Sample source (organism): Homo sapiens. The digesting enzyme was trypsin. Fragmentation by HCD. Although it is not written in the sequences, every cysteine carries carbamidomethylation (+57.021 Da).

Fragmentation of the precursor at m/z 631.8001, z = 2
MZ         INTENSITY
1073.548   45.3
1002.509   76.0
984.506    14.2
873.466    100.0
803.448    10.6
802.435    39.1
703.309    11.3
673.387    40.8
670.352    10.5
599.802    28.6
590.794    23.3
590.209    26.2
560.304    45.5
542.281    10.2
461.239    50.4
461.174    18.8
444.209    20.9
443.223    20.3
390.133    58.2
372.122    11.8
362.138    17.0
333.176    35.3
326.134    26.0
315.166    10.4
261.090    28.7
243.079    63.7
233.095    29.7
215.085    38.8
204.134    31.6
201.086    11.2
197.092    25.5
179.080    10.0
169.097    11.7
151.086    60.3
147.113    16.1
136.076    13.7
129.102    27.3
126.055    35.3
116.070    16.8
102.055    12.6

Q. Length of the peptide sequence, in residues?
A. Residues: 11.

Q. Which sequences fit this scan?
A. (ac)-M(ox)AEAELVQEGK (0.99)

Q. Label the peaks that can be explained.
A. 102.055 is Imm-E | 129.102 is y1-H2O | 147.113 is y1 | 197.092 is b2-CH4SO | 201.086 is internal AE | 204.134 is y2 | 233.095 is a2 | 243.079 is b2-H2O | 261.090 is b2 | 315.166 is y3-H2O | 326.134 is b3-CH4SO | 333.176 is y3 | 362.138 is a3 | 372.122 is b3-H2O | 390.133 is b3 | 443.223 is y4-H2O | 444.209 is y4-NH3 | 461.174 is b4 | 461.239 is y4 | 560.304 is y5 | 590.209 is b5 | 599.802 is prec-CH4SO 2+ | 673.387 is y6 | 802.435 is y7 | 873.466 is y8 | 984.506 is y9-H2O | 1002.509 is y9 | 1073.548 is y10

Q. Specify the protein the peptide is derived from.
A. Caspase-14 (CASP14, P31944), residues 213 to 223.

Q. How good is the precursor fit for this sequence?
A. Against the calculated m/z of 631.8003, the error is -0.3 ppm.